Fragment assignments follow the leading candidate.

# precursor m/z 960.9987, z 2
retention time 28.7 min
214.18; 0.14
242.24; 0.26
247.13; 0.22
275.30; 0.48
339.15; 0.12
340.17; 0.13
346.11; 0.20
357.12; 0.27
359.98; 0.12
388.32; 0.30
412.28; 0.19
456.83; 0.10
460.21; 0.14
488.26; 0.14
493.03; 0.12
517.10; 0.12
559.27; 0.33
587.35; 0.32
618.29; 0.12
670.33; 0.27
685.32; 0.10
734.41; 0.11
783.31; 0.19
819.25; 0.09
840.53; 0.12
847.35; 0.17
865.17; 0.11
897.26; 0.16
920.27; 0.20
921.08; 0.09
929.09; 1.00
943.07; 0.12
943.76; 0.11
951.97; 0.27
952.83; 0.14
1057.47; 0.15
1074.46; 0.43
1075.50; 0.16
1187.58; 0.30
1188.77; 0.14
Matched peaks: 275.30 [y2 +KK], 388.32 [y3 +L], 517.10 [y4 +E], 618.29 [y5 +T], 1074.46 [y9], 1187.58 [y10 +I], 840.53 [y14++], 897.26 [y15++ +I], 242.24 [b2 +KI], 357.12 [b3 +D], 488.26 [b4 +M], 587.35 [b5 +V], 734.41 [b6 +M[Oxidation]], 847.35 [b7 +I], 339.15 [b3-H2O], 340.17 [b3-NH3], 214.18 [a2], 460.21 [a4], 559.27 [a5], 1057.47 [b9-H2O or y9-NH3], 951.97 [precursor-H2O++], 1188.77 [y10 isotope]
Likeliest peptide: KIDMVM[Oxidation]INNNNTELKK
Posterior probability: 0.95
Formula: C80H141N23O27S2
Theoretical neutral mass: 1919.9809 Da
Explained intensity: 57%
From protein: Oligopeptide-binding protein OppA (oppA, P24141)
Organism: Bacillus subtilis
Observed mass: 1919.983 Da

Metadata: Organism(s): Bacillus subtilis subsp. subtilis NCIB 3610 = ATCC 6051 = DSM 10. Proteolytic enzyme: trypsin. Fragmented using HCD. Fragment masses are of low resolution, good to about 0.5 m/z.